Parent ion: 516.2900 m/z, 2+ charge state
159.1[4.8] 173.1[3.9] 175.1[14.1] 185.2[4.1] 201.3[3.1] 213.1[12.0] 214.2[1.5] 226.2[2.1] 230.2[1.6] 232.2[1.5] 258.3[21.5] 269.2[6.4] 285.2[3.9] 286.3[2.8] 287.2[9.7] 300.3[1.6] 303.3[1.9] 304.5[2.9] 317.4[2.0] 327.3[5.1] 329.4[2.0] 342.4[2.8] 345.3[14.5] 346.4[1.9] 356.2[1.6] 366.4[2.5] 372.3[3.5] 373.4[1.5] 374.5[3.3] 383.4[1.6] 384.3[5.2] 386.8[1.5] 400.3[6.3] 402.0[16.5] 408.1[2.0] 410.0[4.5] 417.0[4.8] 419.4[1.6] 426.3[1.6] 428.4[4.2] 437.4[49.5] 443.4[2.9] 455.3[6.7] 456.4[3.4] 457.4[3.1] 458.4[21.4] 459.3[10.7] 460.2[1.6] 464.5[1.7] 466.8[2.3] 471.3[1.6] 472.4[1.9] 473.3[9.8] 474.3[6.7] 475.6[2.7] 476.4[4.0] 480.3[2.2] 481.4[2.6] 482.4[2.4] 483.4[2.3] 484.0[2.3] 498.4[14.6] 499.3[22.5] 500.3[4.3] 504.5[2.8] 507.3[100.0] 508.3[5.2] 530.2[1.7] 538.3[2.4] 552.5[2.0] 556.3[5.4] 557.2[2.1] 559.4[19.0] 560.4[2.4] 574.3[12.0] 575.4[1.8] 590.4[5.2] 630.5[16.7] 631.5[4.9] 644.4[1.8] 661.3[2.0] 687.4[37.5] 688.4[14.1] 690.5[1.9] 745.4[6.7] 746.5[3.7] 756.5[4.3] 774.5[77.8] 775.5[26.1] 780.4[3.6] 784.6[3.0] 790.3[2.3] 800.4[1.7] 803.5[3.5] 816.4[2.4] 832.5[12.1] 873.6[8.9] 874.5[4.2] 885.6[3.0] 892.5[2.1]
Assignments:
159.1,b2+
258.3,b3+
327.3,b4-H2O+
345.3,b4+
437.4,y9++
455.3,b6-H2O+
458.4,y4+
473.3,b6+
507.3,prec-H2O++
556.3,b7-H2O+
557.2,b7-H2O+ iso1
559.4,y5+
560.4,y5+ iso1
574.3,b7+
575.4,b7+ iso1
630.5,y6+
631.5,y6+ iso1
687.4,y7+
688.4,y7+ iso1
774.5,y8+
775.5,y8+ iso1
784.6,b9+
873.6,y9+
874.5,y9+ iso1
885.6,b10+
Assignment: SAVSGATPITK
Assignment confidence: 0.99
Formula: C44H78N12O16
Calculated monoisotopic mass: 1030.5659 Da
Precursor mass error: -0.4 ppm
Intensity explained: 61%
Cleavages seen: 8 of 10
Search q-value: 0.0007
Measured neutral mass: 1030.565 Da
Residues whose order the peaks leave open: S1-A2, P8-I9

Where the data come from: The study covers Bathymodiolus thermophilus and Bathymodiolus azoricus. Sample details: material: gill tissue. Peptides were generated by digestion with trypsin. Expect fragment mass errors of up to 0.5 m/z.